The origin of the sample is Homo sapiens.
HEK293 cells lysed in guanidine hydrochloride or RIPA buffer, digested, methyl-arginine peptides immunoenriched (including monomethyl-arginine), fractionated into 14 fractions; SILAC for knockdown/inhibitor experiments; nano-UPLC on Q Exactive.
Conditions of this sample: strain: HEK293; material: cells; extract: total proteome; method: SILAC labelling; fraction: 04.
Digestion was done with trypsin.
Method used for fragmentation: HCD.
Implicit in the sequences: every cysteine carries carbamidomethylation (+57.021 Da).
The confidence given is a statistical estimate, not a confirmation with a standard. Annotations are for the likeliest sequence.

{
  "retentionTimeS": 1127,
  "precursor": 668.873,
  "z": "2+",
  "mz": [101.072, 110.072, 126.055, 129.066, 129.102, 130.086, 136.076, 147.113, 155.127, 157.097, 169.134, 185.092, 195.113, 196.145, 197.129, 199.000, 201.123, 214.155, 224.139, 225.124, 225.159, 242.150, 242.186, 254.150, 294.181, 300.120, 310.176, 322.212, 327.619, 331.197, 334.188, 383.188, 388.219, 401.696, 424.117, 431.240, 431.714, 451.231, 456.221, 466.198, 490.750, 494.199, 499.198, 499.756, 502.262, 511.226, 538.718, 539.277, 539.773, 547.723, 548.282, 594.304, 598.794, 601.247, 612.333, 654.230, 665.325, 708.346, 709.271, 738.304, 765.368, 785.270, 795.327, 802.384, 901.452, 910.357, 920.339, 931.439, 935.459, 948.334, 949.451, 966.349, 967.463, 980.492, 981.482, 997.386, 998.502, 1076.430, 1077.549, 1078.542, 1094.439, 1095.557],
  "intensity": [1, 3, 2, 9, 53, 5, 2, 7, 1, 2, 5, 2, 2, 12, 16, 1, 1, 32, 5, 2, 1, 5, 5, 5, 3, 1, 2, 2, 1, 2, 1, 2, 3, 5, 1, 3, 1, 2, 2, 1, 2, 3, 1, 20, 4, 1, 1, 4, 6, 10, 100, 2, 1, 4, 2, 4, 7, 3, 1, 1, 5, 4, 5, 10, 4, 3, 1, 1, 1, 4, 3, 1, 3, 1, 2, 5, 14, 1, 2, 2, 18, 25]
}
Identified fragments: 110.072 Imm-H, 129.102 y1-H2O, 130.086 y1-NH3, 136.076 Imm-Y, 147.113 y1, 157.097 int PS-CO, 169.134 int PV-CO, 185.092 int PS, 195.113 int PP, 197.129 int PV, 225.159 b2-NH3, 242.186 b2, 294.181 int PPV, 322.212 b3-NH3, 331.197 y3, 334.188 int PVH, 388.219 y4, 401.696 y7++, 431.240 int PPVH, 451.231 y8++, 490.750 y9-H2O++, 499.756 y9++, 502.262 y5, 539.277 y10-H2O++, 539.773 y10-NH3++, 548.282 y10++, 594.304 int PPVHY, 612.333 y11++, 665.325 y6, 708.346 int PPVHYN, 802.384 y7, 901.452 y8, 980.492 y9-H2O, 981.482 y9-NH3, 998.502 y9, 1077.549 y10-H2O, 1095.557 y10
Suggested sequence: LKPPVHYNGPSK (prob. 99%)
Modified residues: none; From protein: Double-stranded RNA-specific adenosine deaminase (ADAR, P55265)
Likely co-fragmented peptide: QIPSDGHCMYK (2+, m/z 668.29): 242.150 b2, 310.176 y2, 601.247 y4, 738.304 y5, 795.327 y6, 910.357 y7, 997.386 y8, 1094.439 y9